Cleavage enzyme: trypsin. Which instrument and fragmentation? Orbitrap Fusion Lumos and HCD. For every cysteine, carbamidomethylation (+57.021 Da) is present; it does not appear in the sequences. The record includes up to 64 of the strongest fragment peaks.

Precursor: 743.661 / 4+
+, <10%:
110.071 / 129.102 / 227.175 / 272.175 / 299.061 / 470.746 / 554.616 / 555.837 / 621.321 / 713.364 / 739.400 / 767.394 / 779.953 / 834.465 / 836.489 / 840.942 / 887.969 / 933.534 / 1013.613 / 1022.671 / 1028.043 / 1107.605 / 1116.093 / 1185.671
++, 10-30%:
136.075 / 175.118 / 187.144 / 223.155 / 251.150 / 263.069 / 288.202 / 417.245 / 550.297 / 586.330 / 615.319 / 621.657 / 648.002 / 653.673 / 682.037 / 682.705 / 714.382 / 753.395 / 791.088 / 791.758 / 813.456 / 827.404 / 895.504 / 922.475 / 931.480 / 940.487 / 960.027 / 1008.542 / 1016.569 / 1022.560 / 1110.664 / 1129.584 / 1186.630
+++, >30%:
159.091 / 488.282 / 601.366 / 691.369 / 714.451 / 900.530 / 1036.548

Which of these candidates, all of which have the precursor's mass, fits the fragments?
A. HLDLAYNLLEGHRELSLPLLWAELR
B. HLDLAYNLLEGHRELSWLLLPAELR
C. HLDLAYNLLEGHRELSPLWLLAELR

Option C. Matched b and y ions by option: 22 for A, 19 for B and 29 for C.

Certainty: secure
Matched peaks: {"110.071": "imm(H)", "136.075": "imm(Y)", "159.091": "imm(W)", "175.118": "y1", "223.155": "a2", "227.175": "int LL", "251.150": "b2", "288.202": "y2", "417.245": "y3", "470.746": "b8²⁺", "488.282": "y4", "550.297": "b5", "554.616": "b14³⁺", "555.837": "y9²⁺", "601.366": "y5", "621.321": "b16³⁺", "621.657": "b16³⁺ M+1", "653.673": "b17³⁺", "691.369": "b18³⁺", "713.364": "b6", "714.451": "y6", "739.400": "precursor-NH3⁴⁺", "753.395": "b19³⁺", "791.088": "b20³⁺", "827.404": "b7", "887.969": "b15²⁺", "895.504": "y15²⁺", "900.530": "y7", "922.475": "b8-H2O", "931.480": "b16²⁺", "940.487": "b8", "960.027": "y16²⁺", "1013.613": "y8", "1016.569": "y17²⁺", "1028.043": "b18-NH3²⁺", "1036.548": "b18²⁺", "1110.664": "y9", "1129.584": "b19²⁺"}